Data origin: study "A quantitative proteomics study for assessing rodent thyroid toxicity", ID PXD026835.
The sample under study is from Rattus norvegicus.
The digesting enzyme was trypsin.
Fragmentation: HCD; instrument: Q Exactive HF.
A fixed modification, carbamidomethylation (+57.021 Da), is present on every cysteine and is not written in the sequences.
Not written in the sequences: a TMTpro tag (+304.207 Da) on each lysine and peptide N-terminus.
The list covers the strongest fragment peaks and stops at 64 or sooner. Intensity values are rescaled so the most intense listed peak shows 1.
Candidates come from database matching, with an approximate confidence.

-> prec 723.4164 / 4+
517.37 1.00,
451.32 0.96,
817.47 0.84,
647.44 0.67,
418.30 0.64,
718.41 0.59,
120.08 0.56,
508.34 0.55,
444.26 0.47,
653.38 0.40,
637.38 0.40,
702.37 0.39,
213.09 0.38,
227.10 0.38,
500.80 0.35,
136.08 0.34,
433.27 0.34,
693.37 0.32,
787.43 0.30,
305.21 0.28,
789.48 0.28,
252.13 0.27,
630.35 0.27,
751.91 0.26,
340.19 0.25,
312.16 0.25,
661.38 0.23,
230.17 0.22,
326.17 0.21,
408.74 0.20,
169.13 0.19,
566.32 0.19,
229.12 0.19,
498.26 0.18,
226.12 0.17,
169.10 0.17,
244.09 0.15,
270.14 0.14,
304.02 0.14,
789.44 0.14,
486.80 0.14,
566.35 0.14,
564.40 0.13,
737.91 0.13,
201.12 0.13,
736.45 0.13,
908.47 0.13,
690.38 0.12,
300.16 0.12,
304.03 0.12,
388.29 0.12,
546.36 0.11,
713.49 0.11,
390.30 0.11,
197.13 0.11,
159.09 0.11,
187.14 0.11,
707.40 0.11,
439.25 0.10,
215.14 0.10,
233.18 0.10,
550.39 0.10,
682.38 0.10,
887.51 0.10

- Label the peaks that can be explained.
  451.32 [y1]; 566.35 [y2]; 653.38 [y3]; 408.74 [b5^2]; 887.51 [b6]; 444.26 [b6^2]; 500.80 [b7^2]; 566.32 [b8^2]; 630.35 [b9^2]; 702.37 [b11^2]; 751.91 [b12^2]; 787.43 [b13^2]; 693.37 [b11-H2O^2]; 326.17 [int LPD]; 439.25 [int LLPD]; 120.08 [immonium F]; 305.21 [whole tag]

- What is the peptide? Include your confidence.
  GLFHGAIMQSGVALLPDLISDK [98%]